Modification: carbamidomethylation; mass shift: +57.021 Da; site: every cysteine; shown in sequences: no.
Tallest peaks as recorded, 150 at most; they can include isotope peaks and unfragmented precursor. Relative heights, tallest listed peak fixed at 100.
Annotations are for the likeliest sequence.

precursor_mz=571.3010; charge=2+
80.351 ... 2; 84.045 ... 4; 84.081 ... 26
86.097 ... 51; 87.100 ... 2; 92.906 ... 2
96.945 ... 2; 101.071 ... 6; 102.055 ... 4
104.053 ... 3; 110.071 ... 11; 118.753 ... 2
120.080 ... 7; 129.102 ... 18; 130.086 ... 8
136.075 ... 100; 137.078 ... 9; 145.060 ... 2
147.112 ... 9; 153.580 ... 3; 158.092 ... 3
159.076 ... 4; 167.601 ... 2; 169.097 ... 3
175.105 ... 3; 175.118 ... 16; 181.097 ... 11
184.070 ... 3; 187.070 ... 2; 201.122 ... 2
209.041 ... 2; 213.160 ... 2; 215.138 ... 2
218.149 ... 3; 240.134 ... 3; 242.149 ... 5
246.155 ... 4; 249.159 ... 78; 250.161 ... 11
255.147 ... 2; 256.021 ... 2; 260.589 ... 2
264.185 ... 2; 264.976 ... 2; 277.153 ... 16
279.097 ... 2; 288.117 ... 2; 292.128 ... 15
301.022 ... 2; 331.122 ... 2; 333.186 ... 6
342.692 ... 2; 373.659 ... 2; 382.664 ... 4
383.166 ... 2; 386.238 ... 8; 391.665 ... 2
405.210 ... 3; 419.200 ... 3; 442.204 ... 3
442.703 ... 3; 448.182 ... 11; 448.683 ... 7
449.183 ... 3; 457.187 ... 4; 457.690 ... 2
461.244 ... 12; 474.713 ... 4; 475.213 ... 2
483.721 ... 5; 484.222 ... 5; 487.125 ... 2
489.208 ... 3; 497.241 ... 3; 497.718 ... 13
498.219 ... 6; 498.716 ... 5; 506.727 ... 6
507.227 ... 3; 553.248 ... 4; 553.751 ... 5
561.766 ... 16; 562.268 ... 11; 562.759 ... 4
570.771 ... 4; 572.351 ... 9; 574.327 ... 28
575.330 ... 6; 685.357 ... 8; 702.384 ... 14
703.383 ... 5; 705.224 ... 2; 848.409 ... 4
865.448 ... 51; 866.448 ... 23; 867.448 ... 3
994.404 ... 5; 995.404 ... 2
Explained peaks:
175.118	y1 +R
246.155	y2 +A
333.186	y3 +S
461.244	y4 +Q
574.327	y5 +L
702.384	y6 +Q
865.448	y7 +Y
277.153	b2 +YI
158.092	y1-NH3
685.357	y6-NH3
342.692	y6-H2O++
249.159	a2
159.076	int(SA)
242.149	int(QL)
292.128	int(YQ)
405.210	int(IYQ)
84.045	imm(Q-NH3)
86.097	imm(L/I)
101.071	imm(Q)
136.075	imm(Y)
87.100	imm(L/I) iso1
137.078	imm(Y) iso1
250.161	a2 iso1
575.330	y5 iso1
703.383	y6 iso1
866.448	y7 iso1
867.448	y7 iso2
Peptide: YIYQLQSAR (very strong, 99%)
Molecular formula: C52H80N14O15 | Share of listed intensity explained: 59% | Bonds covered: 7 of 8 | Taxon: Nitrospira moscoviensis

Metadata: Derived from Nitrospira moscoviensis. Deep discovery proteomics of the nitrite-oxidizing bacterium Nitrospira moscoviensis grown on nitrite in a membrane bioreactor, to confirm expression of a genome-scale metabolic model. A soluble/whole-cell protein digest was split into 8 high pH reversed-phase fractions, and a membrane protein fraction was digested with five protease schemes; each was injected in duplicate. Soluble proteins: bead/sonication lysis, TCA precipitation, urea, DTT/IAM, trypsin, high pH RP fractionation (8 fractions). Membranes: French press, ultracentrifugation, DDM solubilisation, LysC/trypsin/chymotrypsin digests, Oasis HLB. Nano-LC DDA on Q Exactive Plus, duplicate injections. Experimental condition: run type: fraction series; strain: M-1; genome: NZ_CP011801.1; material: cells; medium: NOB mineral salts medium with nitrite; setting: membrane bioreactor, steady state; extract: soluble protein fraction, high pH reversed-phase fractionated; fraction: high pH fraction 3. Proteolytic enzyme: trypsin.